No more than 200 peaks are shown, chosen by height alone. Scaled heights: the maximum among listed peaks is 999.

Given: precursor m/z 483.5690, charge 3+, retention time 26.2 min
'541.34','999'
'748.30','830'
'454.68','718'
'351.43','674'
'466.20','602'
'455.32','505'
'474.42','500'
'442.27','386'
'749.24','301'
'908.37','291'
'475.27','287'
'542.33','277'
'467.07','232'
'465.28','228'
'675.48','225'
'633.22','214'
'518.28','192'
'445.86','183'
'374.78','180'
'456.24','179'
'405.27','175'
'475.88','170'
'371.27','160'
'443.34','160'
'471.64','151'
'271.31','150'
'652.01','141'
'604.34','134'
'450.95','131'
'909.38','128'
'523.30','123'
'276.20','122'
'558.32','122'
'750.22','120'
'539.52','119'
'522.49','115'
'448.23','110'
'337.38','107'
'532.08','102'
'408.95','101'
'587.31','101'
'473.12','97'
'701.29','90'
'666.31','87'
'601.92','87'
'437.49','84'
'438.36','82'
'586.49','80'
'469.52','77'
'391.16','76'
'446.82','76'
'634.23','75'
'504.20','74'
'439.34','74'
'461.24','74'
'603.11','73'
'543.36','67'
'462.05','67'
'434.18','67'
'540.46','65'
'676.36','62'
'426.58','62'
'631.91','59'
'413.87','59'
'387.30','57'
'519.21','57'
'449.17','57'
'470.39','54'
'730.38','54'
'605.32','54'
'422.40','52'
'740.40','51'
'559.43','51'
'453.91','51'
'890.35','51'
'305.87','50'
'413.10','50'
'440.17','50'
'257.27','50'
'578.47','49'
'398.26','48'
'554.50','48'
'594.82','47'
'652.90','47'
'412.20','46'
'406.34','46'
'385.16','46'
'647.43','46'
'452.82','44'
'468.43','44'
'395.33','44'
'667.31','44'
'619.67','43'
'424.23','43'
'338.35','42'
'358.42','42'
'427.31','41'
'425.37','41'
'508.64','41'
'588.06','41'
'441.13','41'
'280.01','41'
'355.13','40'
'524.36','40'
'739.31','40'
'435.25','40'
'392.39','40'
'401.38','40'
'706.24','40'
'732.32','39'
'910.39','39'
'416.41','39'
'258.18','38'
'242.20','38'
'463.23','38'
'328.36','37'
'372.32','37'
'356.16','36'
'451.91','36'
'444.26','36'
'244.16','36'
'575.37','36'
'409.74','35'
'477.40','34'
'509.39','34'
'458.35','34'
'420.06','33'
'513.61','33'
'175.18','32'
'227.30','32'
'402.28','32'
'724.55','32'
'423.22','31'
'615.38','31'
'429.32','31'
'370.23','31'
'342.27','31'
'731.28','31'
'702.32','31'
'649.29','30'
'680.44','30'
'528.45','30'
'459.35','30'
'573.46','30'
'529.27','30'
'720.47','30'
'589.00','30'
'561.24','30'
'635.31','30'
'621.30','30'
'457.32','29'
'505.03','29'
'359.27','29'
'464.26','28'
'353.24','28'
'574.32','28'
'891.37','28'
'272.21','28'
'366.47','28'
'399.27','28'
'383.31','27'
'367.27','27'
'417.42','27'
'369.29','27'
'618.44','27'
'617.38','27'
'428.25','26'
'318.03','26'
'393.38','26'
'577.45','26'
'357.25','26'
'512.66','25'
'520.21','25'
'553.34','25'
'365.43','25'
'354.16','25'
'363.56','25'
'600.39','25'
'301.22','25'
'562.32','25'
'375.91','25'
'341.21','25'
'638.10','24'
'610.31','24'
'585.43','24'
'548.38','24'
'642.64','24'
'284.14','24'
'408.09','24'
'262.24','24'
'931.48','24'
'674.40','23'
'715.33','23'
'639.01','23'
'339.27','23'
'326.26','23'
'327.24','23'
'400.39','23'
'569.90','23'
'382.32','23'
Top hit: KLEAVC(+57.02)DDLEEK
Reliability: high
Chemical formula: C60H101N15O24S
Calculated monoisotopic mass: 1447.6865 Da
Error: -0.9 ppm
Share of listed intensity explained: 44%
Bond coverage: 9 of 11
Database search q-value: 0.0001
Protein match: C2 NT-type domain-containing protein (CHLRE_09g392655v5, A0A2K3DEA8)
Measured neutral mass: 1447.685 Da
Stretches of unproven order: K1-L2, E11-K12
Annotated peaks:
242.20,b2
271.31,b5++
276.20,y2
351.43,b6++
371.27,b3
372.32,b3 M+1
374.78,y6++
405.27,y3
406.34,y3 M+1
408.95,b7++
442.27,b4
443.34,b4 M+1
445.86,y7-H2O++
454.68,y7++
466.20,b8++
518.28,y4
519.21,y4 M+1
541.34,b5
542.33,b5 M+1
587.31,b10++
604.34,y10++
633.22,y5
634.23,y5 M+1
652.01,b11++ or y11-H2O++
701.29,b6
702.32,b6 M+1
748.30,y6
749.24,y6 M+1
908.37,y7
909.38,y7 M+1

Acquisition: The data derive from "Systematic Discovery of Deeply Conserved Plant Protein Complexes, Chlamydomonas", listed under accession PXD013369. Organism: Chlamydomonas reinhardtii. Sample details: run type: fraction series; material: whole cells; fraction: 50. Proteins were digested with trypsin. Fragmentation was carried out by CID. Expect fragment mass errors of up to 0.5 m/z.